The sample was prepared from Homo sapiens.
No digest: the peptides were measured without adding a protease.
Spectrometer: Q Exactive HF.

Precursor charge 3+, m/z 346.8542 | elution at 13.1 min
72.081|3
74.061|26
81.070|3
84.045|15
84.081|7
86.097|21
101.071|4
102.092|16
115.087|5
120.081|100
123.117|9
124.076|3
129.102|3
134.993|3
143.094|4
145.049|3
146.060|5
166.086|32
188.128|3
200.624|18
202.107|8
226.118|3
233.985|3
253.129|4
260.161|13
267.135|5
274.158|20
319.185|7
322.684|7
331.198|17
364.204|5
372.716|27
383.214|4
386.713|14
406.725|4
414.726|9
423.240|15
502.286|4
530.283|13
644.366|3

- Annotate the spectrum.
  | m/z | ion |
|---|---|
| 120.081 | Imm-F |
| 166.086 | y(1) |
| 74.061 | Imm-T |
| 274.158 | b(4)++ |
| 200.624 | b(3)++ |
| 84.045 | Imm-Q-NH3 |
| 386.713 | b(6)++ |
| 530.283 | b(4)-NH3 |
| 322.684 | b(5)++ |
| 267.135 | y(2) |
| 383.214 | b(3)-NH3 |
| 101.071 | Imm-Q |
| 644.366 | b(5) |
| 226.118 | internal PQ |

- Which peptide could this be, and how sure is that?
  RSRFPQTF
Assignment confidence: 99%
Other possibilities: none